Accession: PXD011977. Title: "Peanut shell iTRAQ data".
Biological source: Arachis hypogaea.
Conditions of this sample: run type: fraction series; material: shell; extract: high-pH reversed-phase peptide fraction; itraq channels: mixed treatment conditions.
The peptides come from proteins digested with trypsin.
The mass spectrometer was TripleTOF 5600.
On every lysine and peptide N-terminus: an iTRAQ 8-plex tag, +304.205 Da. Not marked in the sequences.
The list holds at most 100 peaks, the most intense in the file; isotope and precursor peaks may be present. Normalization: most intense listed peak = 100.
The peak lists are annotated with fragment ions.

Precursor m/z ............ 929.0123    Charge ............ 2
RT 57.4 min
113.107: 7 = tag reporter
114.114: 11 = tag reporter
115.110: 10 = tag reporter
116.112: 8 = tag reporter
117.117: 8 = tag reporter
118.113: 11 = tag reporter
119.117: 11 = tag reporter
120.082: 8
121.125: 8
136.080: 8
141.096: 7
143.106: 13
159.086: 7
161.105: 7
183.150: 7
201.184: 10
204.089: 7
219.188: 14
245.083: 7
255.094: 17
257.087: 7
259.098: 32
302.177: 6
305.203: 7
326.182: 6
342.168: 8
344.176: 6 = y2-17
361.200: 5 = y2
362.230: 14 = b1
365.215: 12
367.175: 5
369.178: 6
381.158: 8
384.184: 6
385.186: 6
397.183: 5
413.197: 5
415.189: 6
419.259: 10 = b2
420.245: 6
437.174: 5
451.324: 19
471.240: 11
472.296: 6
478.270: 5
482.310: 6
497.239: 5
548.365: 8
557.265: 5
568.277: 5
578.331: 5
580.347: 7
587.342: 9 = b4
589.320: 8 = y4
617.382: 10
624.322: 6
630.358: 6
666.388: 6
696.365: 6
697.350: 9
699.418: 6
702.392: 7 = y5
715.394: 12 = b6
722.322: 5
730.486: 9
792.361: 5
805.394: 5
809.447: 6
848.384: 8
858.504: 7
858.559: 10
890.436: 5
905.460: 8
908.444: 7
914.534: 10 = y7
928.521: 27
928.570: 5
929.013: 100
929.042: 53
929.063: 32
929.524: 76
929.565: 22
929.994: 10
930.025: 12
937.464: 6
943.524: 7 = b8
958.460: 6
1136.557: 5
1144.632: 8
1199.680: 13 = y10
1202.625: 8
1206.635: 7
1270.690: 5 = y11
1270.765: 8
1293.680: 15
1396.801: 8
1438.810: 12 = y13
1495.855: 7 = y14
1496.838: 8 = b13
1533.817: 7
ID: GGPAAGIDVLLEVWR
ID confidence: 99%
PTMs: only the fixed ones | Chemical formula: C78[13C]7H137N22[15N]O23 | Precursor mass error: -19.5 ppm | Bond coverage: 9 of 14 | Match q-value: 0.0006 | Measured neutral mass: 1856.010 Da